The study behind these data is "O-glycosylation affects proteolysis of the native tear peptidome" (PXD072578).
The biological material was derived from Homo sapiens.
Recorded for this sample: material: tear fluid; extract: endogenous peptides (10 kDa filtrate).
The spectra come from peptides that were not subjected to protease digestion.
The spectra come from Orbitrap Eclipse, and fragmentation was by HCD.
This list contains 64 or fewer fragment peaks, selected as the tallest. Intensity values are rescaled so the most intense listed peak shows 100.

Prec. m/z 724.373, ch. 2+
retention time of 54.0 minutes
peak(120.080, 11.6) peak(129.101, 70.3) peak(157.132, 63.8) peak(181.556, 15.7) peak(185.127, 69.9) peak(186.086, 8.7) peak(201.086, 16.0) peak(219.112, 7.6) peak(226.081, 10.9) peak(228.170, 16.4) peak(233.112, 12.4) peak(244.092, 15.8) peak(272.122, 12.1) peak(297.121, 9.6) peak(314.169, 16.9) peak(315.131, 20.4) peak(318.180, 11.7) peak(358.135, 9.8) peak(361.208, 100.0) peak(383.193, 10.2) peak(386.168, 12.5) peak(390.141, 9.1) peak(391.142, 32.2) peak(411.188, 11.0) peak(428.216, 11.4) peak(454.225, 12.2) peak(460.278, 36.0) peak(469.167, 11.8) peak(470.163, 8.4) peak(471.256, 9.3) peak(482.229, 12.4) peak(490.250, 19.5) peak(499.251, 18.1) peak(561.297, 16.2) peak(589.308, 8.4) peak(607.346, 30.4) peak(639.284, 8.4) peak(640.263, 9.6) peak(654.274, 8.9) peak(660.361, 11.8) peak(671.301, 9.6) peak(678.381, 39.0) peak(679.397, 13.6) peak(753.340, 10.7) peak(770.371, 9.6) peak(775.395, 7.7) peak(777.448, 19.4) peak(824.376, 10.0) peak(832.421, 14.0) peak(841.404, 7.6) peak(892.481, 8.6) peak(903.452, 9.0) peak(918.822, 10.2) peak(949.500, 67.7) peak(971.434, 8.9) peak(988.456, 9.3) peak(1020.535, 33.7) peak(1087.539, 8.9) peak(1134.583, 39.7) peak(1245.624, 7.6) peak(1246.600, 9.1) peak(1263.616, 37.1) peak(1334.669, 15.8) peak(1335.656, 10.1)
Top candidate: LAENAGDVAFVKDV, probability 99%
Calculated monoisotopic mass: 1446.7355 Da | Intensity explained: 76% | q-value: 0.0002 | From protein: Lactotransferrin (LTF, P02788) | Residues: 554-567 | Protein's organism: Homo sapiens | Order not fixed by the main ion series: D13-V14
Assignments: {"120.080": "imm. F", "157.132": "a2", "185.127": "b2", "186.086": "int(NA)", "201.086": "int(AE)", "219.112": "int(AF)", "226.081": "int(EN-H2O)", "228.170": "int(VK)", "233.112": "y2", "244.092": "int(EN)", "272.122": "int(GDV)", "297.121": "int(AEN-H2O)", "314.169": "b3", "315.131": "int(AEN)", "318.180": "int(VAF)", "358.135": "int(NAGD)", "361.208": "y3", "386.168": "int(AENA)", "411.188": "b4-NH3", "428.216": "b4", "460.278": "y4", "471.256": "a5", "482.229": "b5-NH3", "499.251": "b5", "607.346": "y5", "654.274": "b7-NH3", "660.361": "y6-H2O", "671.301": "b7", "678.381": "y6", "753.340": "b8-NH3", "770.371": "b8", "777.448": "y7", "824.376": "b9-NH3", "841.404": "b9", "892.481": "y8", "949.500": "y9", "971.434": "b10-NH3", "988.456": "b10", "1020.535": "y10", "1087.539": "b11", "1134.583": "y11", "1245.624": "y12-H2O", "1246.600": "y12-NH3", "1263.616": "y12", "1334.669": "y13"}